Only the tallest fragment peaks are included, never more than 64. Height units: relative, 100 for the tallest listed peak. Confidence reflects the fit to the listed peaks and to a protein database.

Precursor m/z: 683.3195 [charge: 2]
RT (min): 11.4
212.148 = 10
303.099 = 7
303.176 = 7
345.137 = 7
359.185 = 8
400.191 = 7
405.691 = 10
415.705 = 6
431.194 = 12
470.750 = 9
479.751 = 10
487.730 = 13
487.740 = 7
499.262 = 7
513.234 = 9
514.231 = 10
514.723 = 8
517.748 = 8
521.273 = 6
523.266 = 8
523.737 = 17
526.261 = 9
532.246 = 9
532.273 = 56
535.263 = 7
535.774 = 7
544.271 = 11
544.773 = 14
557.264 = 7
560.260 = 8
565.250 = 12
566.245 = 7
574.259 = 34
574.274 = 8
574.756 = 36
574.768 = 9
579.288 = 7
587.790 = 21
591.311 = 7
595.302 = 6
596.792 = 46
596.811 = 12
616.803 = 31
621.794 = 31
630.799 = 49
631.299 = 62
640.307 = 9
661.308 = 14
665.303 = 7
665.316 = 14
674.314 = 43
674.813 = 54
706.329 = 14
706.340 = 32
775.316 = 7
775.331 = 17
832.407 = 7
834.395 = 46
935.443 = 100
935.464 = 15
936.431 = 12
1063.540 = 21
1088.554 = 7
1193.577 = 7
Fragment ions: y5 591.311 | y6 +D 706.340 | y7 +Q 834.395 | y8 +T 935.443 | y9 +K 1063.540 | y9^2+ 532.273 | y10^2+ +E 596.792 | b2 +[Acetyl]-ME 303.099 | b3 +K 431.194 | b4 +T 532.246 | b6 +QD 775.331 | b8^2+ +RD 523.737 | b9^2+ +T 574.259 | b10^2+ +L 630.799 | y9-H2O^2+ 523.266 | y10-H2O^2+ 587.790 | b4-H2O 514.231 | b8-H2O^2+ 514.723 | b9-H2O^2+ 565.250 | b10-H2O^2+ 621.794 | precursor-H2O^2+ 674.314 | precursor-NH3^2+ 674.813 | b9^2+ isotope 574.756 | b10^2+ isotope 631.299
Sequence: [Acetyl]-MEKTQDRDTLS
Confidence in the match: very high, 99%
Alternative assignments: none in contention
Elemental formula: C54H92N16O23S; Precursor mass error: +0.2 ppm; Explained intensity: 66%; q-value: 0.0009; Source protein: F-box only protein 50 (Nccrp1, G3X9C2); Location: 1-11; Residues the ladder does not order: R7-D8

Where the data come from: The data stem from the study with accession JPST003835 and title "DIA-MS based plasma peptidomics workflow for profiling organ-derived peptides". The sample was prepared from Mus musculus. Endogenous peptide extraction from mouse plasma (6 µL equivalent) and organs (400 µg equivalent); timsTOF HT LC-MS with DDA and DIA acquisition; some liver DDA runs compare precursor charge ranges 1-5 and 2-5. The peptides under study were measured in the absence of a protease digestion step. The data come from timsTOF HT.